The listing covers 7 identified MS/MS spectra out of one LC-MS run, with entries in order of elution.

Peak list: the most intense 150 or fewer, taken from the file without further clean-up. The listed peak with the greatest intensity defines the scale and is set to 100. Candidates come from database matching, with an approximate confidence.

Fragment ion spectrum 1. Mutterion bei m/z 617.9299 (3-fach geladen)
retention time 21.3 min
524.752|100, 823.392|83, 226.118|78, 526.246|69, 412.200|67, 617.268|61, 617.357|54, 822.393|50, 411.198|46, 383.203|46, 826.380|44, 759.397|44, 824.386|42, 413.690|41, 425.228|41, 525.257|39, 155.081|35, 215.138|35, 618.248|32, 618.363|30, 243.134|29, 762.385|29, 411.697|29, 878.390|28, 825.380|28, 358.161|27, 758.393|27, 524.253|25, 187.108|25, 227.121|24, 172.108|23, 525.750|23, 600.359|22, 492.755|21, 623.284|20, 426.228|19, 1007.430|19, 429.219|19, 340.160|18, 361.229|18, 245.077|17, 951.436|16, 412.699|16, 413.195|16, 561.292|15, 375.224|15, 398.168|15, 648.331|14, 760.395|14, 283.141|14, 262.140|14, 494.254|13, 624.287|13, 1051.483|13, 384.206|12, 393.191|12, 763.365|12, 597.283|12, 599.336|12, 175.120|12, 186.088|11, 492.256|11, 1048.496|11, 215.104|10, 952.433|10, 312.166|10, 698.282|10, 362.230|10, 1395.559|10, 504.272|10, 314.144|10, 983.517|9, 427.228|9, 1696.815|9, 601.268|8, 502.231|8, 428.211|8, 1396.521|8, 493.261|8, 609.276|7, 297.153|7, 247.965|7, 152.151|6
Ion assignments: 215.138 = a2 | 243.134 = b2 | 262.140 = y2 | 358.161 = b3 | 504.272 = y3 | 561.292 = y4 | 648.331 = y5 | 698.282 = y12^2 | 763.365 = y6 | 878.390 = y7 | 1007.430 = y8 | 1395.559 = y12
Rank 1: IEDVGSDEEDDSGK[GG]DK
Reliability: strong, 90%
Formula: C72H114N20O37
Precursor neutral mass: 1850.768 Da
Residues whose order the peaks leave open: I1-E2, G5-E8, D15-K16

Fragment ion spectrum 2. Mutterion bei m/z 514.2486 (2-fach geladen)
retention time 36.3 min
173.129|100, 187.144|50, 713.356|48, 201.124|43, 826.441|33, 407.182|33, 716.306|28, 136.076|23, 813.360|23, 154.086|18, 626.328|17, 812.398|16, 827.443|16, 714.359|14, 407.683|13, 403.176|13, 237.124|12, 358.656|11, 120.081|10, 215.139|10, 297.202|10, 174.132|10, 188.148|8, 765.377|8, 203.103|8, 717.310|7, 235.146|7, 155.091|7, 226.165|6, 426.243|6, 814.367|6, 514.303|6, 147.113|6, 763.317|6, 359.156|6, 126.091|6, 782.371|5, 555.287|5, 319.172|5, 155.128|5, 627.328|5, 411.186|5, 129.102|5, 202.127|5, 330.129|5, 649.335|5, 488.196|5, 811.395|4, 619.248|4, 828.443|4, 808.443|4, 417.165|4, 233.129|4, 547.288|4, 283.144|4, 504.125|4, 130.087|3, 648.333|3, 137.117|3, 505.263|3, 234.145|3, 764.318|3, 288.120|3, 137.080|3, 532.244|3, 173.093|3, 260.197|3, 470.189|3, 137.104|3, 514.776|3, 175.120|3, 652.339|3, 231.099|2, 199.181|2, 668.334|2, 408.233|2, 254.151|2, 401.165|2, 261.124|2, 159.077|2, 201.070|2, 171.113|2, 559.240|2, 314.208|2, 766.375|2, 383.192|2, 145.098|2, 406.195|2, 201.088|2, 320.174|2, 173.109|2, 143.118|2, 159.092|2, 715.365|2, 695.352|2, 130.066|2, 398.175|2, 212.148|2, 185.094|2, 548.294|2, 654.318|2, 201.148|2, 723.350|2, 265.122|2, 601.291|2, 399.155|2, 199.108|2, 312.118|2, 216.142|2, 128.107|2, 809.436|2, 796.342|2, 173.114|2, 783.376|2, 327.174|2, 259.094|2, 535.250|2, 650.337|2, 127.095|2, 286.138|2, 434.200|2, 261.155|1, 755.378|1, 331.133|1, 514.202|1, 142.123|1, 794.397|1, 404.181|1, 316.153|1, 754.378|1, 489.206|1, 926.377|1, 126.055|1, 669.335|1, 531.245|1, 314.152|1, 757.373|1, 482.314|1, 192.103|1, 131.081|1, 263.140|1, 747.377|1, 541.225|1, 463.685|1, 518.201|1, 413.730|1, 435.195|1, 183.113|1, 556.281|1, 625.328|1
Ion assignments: 175.120 = y1 | 187.144 = a2 | 188.148 = a2 M+1 | 215.139 = b2 | 216.142 = b2 M+1 | 358.656 = y5^2 | 359.156 = y5^2 M+1 | 398.175 = y6-H2O^2 | 403.176 = y2 | 404.181 = y2 M+1 | 407.182 = y6^2 | 407.683 = y6^2 M+1 | 411.186 = internal PPTD | 518.201 = y3 | 619.248 = y4 | 625.328 = b6 | 716.306 = y5 | 717.310 = y5 M+1 | 796.342 = y6-NH3 | 813.360 = y6 | 814.367 = y6 M+1
Rank 1: TLPPTDC[+125.0477]R
Reliability: strong, 90%
Precursor neutral mass: 1026.483 Da

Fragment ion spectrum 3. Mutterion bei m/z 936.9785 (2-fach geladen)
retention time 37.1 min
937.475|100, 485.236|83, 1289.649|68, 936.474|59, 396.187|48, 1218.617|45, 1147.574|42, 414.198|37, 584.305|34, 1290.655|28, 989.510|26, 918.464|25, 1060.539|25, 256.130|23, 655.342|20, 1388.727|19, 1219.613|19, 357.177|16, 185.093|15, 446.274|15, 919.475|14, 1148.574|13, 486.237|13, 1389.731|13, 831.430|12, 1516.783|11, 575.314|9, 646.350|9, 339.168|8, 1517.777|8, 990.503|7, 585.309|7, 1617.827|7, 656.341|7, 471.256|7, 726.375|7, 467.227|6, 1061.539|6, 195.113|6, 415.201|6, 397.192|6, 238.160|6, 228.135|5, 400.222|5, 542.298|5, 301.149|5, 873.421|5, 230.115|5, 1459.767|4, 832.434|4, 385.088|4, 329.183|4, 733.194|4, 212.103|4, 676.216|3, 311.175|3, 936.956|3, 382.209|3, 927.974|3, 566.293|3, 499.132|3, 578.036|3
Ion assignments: 185.093 = b2 | 212.103 = internal ATG-H2O | 228.135 = a3 | 230.115 = internal ATG | 256.130 = b3 | 301.149 = internal AATG | 329.183 = a4 | 339.168 = b4-H2O | 357.177 = b4 | 396.187 = b5-H2O | 397.192 = b5-H2O M+1 | 414.198 = b5 | 415.201 = b5 M+1 | 446.274 = y3 | 467.227 = b6-H2O | 485.236 = b6 | 486.237 = b6 M+1 | 566.293 = b7-H2O | 575.314 = y4 | 584.305 = b7 | 585.309 = b7 M+1 | 646.350 = y5 | 655.342 = b8 | 656.341 = b8 M+1 | 726.375 = b9 | 831.430 = y7 | 832.434 = y7 M+1 | 918.464 = y8 | 919.475 = y8 M+1 | 927.974 = precursor-H2O^2 | 989.510 = y9 | 1060.539 = y10 | 1061.539 = y10 M+1 | 1147.574 = y11 | 1148.574 = y11 M+1 | 1218.617 = y12 | 1219.613 = y12 M+1 | 1289.649 = y13 | 1290.655 = y13 M+1 | 1388.727 = y14 | 1389.731 = y14 M+1 | 1459.767 = y15 | 1516.783 = y16 | 1517.777 = y16 M+1 | 1617.827 = y17
Rank 1: [Acetyl]-AAATGAVAASAASGQAEGK[GG]K
Reliability: very strong, 99%
Formula: C76H129N25O30
Precursor neutral mass: 1871.942 Da
Residues whose order the peaks leave open: A1-A2, G14-Q15, G18-K20

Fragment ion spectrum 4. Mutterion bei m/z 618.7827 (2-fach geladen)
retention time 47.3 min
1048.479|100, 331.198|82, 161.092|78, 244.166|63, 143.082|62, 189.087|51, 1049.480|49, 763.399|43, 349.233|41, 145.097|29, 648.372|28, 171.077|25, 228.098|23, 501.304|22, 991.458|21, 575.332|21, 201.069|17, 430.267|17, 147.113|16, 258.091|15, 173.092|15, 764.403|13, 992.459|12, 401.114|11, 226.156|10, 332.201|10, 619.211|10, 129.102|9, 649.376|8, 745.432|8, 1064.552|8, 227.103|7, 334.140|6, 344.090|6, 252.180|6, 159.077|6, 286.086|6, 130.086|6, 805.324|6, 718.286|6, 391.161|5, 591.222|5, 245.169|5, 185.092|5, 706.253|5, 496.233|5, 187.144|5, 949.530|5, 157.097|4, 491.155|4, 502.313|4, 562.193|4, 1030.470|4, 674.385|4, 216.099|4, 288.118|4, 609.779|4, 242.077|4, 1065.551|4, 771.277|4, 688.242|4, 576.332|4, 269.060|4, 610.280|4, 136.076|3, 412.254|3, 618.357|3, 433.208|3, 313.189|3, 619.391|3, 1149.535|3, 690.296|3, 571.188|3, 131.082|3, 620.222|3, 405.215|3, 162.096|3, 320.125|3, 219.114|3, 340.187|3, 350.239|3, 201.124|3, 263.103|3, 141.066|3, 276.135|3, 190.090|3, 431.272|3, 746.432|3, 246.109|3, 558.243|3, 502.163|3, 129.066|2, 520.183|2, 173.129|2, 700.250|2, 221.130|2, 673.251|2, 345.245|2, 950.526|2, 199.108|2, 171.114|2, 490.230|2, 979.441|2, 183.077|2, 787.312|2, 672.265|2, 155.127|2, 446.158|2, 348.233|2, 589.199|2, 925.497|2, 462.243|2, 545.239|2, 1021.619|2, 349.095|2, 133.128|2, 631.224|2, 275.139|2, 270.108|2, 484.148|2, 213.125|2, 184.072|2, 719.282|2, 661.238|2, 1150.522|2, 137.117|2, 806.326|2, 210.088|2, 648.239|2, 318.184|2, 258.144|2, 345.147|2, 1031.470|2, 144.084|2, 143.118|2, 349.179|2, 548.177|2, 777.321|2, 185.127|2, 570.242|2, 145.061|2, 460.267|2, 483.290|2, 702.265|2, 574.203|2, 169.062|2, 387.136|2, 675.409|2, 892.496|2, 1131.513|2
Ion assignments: 129.102 = y1-H2O | 130.086 = y1-NH3 | 131.082 = internal TG-CO | 141.066 = internal TG-H2O | 143.118 = internal AV-CO | 147.113 = y1 | 157.097 = internal SP-CO | 159.077 = internal TG | 161.092 = a2 | 162.096 = a2 M+1 | 171.077 = b2-H2O | 171.114 = internal AV | 185.092 = internal SP | 189.087 = b2 | 190.090 = b2 M+1 | 219.114 = internal FA | 226.156 = y2-H2O | 228.098 = b3-H2O | 244.166 = y2 | 245.169 = y2 M+1 | 246.109 = b3 | 258.091 = internal GC[+125.0477]-CO | 258.144 = internal AVS | 263.103 = internal DF | 286.086 = internal GC[+125.0477] | 313.189 = y3-H2O | 318.184 = internal FAV | 331.198 = y3 | 332.201 = y3 M+1 | 334.140 = internal DFA | 344.090 = internal C[+125.0477]D | 387.136 = internal TGC[+125.0477] | 401.114 = internal GC[+125.0477]D | 405.215 = internal FAVS | 412.254 = y4-H2O | 430.267 = y4 | 431.272 = y4 M+1 | 433.208 = internal DFAV | 483.290 = y5-H2O | 496.233 = y8^2 | 501.304 = y5 | 502.163 = internal TGC[+125.0477]D | 562.193 = internal C[+125.0477]DFA | 571.188 = b5-H2O | 589.199 = b5 | 609.779 = precursor-H2O^2 | 610.280 = precursor-H2O^2 M+1 | 648.372 = y6 | 649.376 = y6 M+1 | 763.399 = y7 | 764.403 = y7 M+1 | 991.458 = y8 | 992.459 = y8 M+1 | 1030.470 = y9-H2O | 1031.470 = y9-H2O M+1 | 1048.479 = y9 | 1049.480 = y9 M+1 | 1131.513 = y10-H2O | 1149.535 = y10
Rank 1: STGC[+125.0477]DFAVSPK
Reliability: strong, 90%
Precursor neutral mass: 1235.551 Da

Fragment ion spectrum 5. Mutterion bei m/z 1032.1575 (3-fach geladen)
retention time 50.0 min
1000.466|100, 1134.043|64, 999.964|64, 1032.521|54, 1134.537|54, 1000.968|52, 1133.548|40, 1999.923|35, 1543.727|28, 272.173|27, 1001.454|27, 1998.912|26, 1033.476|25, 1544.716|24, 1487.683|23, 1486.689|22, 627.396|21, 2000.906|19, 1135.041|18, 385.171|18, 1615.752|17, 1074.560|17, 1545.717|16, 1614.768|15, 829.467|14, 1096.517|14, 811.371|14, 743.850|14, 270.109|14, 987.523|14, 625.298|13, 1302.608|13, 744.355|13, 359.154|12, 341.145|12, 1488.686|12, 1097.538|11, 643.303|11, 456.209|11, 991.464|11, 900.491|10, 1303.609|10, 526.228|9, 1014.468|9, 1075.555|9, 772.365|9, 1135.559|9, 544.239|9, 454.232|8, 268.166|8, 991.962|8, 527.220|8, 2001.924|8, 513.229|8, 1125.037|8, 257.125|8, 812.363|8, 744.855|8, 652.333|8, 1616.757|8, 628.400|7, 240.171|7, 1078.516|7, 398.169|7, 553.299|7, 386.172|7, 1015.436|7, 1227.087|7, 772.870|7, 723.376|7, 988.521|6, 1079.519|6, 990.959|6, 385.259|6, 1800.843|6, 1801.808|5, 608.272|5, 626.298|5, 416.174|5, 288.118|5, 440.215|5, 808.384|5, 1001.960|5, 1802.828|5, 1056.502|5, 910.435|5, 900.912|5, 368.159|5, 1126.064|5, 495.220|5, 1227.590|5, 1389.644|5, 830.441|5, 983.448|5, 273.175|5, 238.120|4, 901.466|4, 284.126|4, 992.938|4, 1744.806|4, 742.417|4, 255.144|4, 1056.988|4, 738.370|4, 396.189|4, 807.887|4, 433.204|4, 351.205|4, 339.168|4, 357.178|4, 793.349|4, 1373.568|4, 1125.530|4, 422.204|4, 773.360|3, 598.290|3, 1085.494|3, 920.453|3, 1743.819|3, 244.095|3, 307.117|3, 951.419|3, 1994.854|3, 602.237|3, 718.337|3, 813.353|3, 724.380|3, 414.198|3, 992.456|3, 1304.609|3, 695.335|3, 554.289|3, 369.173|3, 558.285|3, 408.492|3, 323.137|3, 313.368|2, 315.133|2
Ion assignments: 255.144 = y2-NH3 | 257.125 = internal AGQ | 268.166 = internal PGI | 270.109 = b3-H2O | 272.173 = y2 | 273.175 = y2 M+1 | 284.126 = internal GEP | 288.118 = b3 | 315.133 = internal GEAG | 341.145 = b4-H2O | 359.154 = b4 | 385.171 = internal PTGE | 385.259 = y3 | 386.172 = internal PTGE M+1 | 398.169 = b5-H2O | 414.198 = internal QVGE | 416.174 = b5 | 456.209 = internal PTGEA | 513.229 = internal PTGEAG | 526.228 = b6-H2O | 527.220 = b6-NH3 | 544.239 = b6 | 558.285 = internal SDK[+114.0429]L | 625.298 = b7-H2O | 626.298 = b7-H2O M+1 | 627.396 = y4 | 628.400 = y4 M+1 | 643.303 = b7 | 695.335 = y11^2 | 742.417 = y5 | 743.850 = y12^2 | 744.355 = y12^2 M+1 | 744.855 = y12^2 M+2 | 772.365 = y13^2 | 772.870 = y13^2 M+1 | 807.887 = y14^2 | 808.384 = y14^2 M+1 | 811.371 = b9-H2O | 829.467 = y6 | 900.491 = y7 | 900.912 = y16^2 | 951.419 = y17^2 | 983.448 = b11 | 987.523 = y8 | 988.521 = y8 M+1 | 990.959 = y18-H2O^2 | 991.464 = y18-NH3^2 | 991.962 = y18-NH3^2 M+1 | 992.456 = y18-NH3^2 M+2 | 999.964 = y18^2 | 1000.466 = y18^2 M+1 | 1000.968 = y18^2 M+2 | 1056.502 = y19^2 | 1074.560 = y9 | 1075.555 = y9 M+1 | 1078.516 = b12-H2O | 1079.519 = b12-H2O M+1 | 1096.517 = b12 | 1125.037 = y21-NH3^2 | 1125.530 = y21-NH3^2 M+1 | 1133.548 = y21^2 | 1134.043 = y21^2 M+1 | 1134.537 = y21^2 M+2 | 1135.041 = y21^2 M+3 | 1302.608 = y10 | 1303.609 = y10 M+1 | 1304.609 = y10 M+2 | 1389.644 = y11 | 1486.689 = y12 | 1487.683 = y12 M+1 | 1488.686 = y12 M+2 | 1543.727 = y13 | 1614.768 = y14 | 1743.819 = y15 | 1800.843 = y16 | 1998.912 = y18 | 1999.923 = y18 M+1
Rank 1: GTEAGQVGEPGIPTGEAGPSC[+125.0477]SSASDK[+114.0429]LPR
Reliability: strong, 90%
Precursor neutral mass: 3093.451 Da

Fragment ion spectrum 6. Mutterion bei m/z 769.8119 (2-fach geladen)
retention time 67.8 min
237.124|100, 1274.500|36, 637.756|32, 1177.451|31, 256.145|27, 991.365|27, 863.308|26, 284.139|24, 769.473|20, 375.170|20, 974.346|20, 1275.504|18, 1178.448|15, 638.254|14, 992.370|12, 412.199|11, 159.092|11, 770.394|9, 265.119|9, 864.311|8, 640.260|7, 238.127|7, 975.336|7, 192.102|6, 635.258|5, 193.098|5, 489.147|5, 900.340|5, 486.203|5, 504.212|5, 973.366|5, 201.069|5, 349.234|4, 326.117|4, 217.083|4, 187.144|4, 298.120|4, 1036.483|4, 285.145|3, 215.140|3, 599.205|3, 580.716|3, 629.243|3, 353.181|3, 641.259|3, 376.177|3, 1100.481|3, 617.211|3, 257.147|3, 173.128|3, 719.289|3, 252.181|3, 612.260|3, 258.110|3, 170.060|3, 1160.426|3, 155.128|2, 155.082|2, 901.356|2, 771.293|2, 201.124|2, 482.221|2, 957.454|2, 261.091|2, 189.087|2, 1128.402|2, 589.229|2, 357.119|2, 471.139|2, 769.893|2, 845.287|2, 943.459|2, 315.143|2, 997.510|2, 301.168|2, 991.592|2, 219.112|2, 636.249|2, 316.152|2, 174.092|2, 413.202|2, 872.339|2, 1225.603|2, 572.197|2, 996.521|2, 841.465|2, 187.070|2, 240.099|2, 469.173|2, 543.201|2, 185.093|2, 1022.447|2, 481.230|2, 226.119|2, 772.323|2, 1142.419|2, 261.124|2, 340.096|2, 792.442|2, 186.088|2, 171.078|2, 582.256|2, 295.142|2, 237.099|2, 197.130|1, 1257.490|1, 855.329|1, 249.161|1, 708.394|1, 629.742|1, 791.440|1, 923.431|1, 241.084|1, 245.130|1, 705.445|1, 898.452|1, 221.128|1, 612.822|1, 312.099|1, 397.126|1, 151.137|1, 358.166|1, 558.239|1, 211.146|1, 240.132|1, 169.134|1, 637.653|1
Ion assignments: 159.092 = immonium W | 237.124 = a2 | 238.127 = a2 M+1 | 256.145 = internal PW-CO | 257.147 = internal PW-CO M+1 | 261.091 = internal ME | 261.124 = internal YP | 265.119 = b2 | 284.139 = internal PW | 285.145 = internal PW M+1 | 315.143 = internal WQ | 375.170 = y2 | 376.177 = y2 M+1 | 412.199 = internal PWQ | 413.202 = internal PWQ M+1 | 471.139 = internal C[+125.0477]ME-H2O | 486.203 = y3-H2O | 489.147 = internal C[+125.0477]ME | 504.212 = y3 | 543.201 = internal WQC[+125.0477] | 580.716 = y7-NH3^2 | 589.229 = y7^2 | 617.211 = internal QC[+125.0477]ME | 629.243 = y8-NH3^2 | 629.742 = y8-NH3^2 M+1 | 635.258 = y4 | 637.756 = y8^2 | 638.254 = y8^2 M+1 | 640.260 = internal PWQC[+125.0477] | 641.259 = internal PWQC[+125.0477] M+1 | 719.289 = y9^2 | 771.293 = internal PWQC[+125.0477]M | 845.287 = y5-H2O | 863.308 = y5 | 864.311 = y5 M+1 | 900.340 = internal PWQC[+125.0477]ME | 973.366 = y6-H2O | 974.346 = y6-NH3 | 991.365 = y6 | 992.370 = y6 M+1 | 1160.426 = y7-NH3 | 1177.451 = y7 | 1178.448 = y7 M+1 | 1257.490 = y8-NH3 | 1274.500 = y8 | 1275.504 = y8 M+1
Rank 1: TYPWQC[+125.0477]MEC[+125.0477]K
Reliability: strong, 90%
Precursor neutral mass: 1537.609 Da

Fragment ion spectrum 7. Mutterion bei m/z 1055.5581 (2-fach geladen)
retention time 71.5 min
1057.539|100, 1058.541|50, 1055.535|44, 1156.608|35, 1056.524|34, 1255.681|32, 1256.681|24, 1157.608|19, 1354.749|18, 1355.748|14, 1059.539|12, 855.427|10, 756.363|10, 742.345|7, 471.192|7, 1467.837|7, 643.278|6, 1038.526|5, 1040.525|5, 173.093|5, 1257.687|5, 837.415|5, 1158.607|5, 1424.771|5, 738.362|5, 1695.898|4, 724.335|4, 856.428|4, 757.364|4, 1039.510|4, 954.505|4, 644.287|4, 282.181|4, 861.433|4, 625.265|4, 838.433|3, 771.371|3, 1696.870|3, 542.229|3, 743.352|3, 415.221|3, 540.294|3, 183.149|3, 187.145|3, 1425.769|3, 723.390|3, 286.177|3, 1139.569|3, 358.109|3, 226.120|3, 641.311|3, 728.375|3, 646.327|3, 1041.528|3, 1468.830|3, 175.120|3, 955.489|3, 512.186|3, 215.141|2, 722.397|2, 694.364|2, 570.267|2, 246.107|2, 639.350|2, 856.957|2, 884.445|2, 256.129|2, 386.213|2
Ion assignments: 173.093 = b2 | 175.120 = y1 | 286.177 = b3 | 358.109 = internal EC[+125.0477] | 415.221 = b4 | 471.192 = internal IEC[+125.0477] | 542.229 = internal AIEC[+125.0477] | 625.265 = b5-H2O | 643.278 = b5 | 644.287 = b5 M+1 | 646.327 = y6 | 738.362 = b6-H2O | 756.363 = b6 | 757.364 = b6 M+1 | 837.415 = b7-H2O | 855.427 = b7 | 856.428 = b7 M+1 | 861.433 = y8 | 954.505 = b8 | 1040.525 = y10-NH3 | 1041.528 = y10-NH3 M+1 | 1057.539 = y10 | 1058.541 = y10 M+1 | 1059.539 = y10 M+2 | 1139.569 = y11-NH3 | 1156.608 = y11 | 1157.608 = y11 M+1 | 1158.607 = y11 M+2 | 1255.681 = y12 | 1256.681 = y12 M+1 | 1257.687 = y12 M+2 | 1354.749 = y13 | 1355.748 = y13 M+1 | 1467.837 = y14 | 1468.830 = y14 M+1 | 1695.898 = y15
Rank 1: TAIEC[+125.0477]LVVVPVSQASANQR
Reliability: strong, 90%
Precursor neutral mass: 2109.102 Da

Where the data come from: organism=Homo sapiens. Sample conditions: strain: HAP1; material: cells; dose: 5 µM; time: 4 hours; extract: diGly (ubiquitin remnant) peptide enrichment. Enzyme: trypsin. The spectra come from Q Exactive Plus, and fragmentation was by HCD.